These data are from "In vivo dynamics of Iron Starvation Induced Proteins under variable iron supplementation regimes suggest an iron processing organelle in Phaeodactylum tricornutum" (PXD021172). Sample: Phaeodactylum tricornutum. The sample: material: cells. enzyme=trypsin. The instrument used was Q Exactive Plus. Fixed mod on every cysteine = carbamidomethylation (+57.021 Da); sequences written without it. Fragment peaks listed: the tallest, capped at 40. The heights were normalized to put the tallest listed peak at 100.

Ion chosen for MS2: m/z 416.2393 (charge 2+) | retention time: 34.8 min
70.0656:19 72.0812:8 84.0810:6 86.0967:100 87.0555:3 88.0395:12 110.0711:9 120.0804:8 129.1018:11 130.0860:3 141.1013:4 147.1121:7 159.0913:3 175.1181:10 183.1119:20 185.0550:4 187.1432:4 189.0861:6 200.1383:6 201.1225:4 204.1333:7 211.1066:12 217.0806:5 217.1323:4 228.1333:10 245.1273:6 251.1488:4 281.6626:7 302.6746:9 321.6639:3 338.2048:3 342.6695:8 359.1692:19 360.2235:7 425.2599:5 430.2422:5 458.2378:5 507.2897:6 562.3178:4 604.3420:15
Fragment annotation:
y1: 147.1121
y3: 360.2235
y4: 507.2897
y5: 604.3420
y5 2+: 302.6746
b2: 228.1333
y1-H2O: 129.1018
y1-NH3: 130.0860
b2-NH3: 211.1066
a2: 200.1383
int(PF-CO): 217.1323
int(PF): 245.1273
int(NPF): 359.1692
int(PFNV): 458.2378
immonium P: 70.0656
immonium V: 72.0812
immonium K-NH3: 84.0810
immonium L/I: 86.0967
immonium N: 87.0555
immonium F: 120.0804
Peptide: LNPFNVK
Reliability: probable
Mods: none
Molecular formula: C39H62N10O10
Calculated monoisotopic mass: 830.4650 Da
Share of listed intensity explained: 68%
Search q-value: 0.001
Protein: 3-beta hydroxysteroid dehydrogenase/isomerase domain-containing protein (PTTT1_LOCUS23443, A0A8J9X4Z7)